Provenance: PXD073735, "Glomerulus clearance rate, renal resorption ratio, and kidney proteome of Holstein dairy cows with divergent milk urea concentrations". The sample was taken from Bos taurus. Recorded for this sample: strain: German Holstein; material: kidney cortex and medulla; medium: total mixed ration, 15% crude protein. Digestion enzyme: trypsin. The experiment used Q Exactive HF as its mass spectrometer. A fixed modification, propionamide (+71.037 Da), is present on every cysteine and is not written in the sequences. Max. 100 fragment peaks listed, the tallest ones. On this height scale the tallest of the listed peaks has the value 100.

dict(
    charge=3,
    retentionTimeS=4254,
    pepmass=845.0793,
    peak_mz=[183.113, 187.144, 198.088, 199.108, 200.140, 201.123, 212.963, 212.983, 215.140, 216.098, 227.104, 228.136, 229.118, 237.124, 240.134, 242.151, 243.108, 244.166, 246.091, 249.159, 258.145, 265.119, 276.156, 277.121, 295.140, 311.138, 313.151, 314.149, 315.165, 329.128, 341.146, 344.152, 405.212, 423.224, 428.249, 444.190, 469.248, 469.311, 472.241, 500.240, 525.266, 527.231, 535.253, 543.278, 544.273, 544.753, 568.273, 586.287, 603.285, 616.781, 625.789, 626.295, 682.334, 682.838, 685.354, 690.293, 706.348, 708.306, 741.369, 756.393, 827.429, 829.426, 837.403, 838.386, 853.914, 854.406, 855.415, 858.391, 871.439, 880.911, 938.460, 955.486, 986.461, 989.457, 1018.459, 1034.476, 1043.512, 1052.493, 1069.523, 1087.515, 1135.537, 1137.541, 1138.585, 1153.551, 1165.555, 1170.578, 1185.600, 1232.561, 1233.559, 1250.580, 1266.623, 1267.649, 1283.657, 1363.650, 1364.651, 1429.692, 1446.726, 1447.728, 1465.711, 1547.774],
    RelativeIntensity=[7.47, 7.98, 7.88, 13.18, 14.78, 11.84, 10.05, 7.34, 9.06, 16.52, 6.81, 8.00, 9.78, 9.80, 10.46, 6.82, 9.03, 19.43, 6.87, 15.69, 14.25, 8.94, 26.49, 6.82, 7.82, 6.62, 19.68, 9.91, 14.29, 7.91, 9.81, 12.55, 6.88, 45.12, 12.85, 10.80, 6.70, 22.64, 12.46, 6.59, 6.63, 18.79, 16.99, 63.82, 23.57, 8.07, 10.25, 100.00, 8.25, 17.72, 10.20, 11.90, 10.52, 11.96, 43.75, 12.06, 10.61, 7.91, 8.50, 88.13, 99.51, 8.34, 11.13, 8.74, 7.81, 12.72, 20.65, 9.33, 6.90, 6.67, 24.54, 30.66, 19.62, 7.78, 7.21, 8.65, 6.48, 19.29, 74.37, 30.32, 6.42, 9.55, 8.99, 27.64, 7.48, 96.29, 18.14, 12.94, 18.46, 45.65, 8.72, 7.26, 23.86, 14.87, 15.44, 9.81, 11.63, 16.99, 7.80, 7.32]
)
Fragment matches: y2 = 276.156, y3 = 423.224, y4 = 586.287, y5 = 685.354, y6 = 756.393, y7 = 827.429, y8 = 955.486, y9 = 1069.523, y10 = 1170.578, y11 = 1283.657, y12 = 1446.726, y13 = 1547.774, b2 = 200.140, b3 = 315.165, b4 = 428.249, b5 = 543.278, b7 = 741.369, b8 = 855.415, b9 = 986.461, b10 = 1087.515, b11 = 1250.580, b11++ = 625.789, b12 = 1363.650, b12++ = 682.334, b15++ = 853.914, y2-H2O = 258.145, y3-H2O = 405.212, y4-H2O = 568.273, y8-NH3 = 938.460, y8-H2O++ = 469.248, y9-NH3 = 1052.493, y10-NH3 = 1153.551, y11-NH3 = 1266.623, y12-NH3 = 1429.692, b2-NH3 = 183.113, b5-H2O = 525.266, b8-H2O = 837.403, b8-NH3 = 838.386, b10-H2O++ = 535.253, b11-H2O = 1232.561, b11-NH3 = 1233.559, b11-H2O++ = 616.781, b16-NH3++ = 880.911, int(IT-CO) = 187.144, int(TN-H2O) = 198.088, int(PT) = 199.108, int(DL-CO) = 201.123, int(IT) = 215.140, int(TN) = 216.098, int(DL) = 229.118, int(TY-CO) = 237.124, int(AAV) = 242.151, int(NQ) = 243.108, int(NM) = 246.091, int(TY) = 265.119, int(PTN-H2O) = 295.140, int(YF) = 311.138, int(PTN) = 313.151, int(PTNM) = 444.190, int(KDLD) = 472.241, int(PTNMTY) = 708.306, b11++ isotope = 626.295, b12++ isotope = 682.838, b12 isotope = 1364.651, y12 isotope = 1447.728
Top candidate: AKDLDPTNMTYITNQAAVYFEK
Estimated confidence: 99%
Also possible: none found
PTMs: none
Bonds covered: 18 of 21
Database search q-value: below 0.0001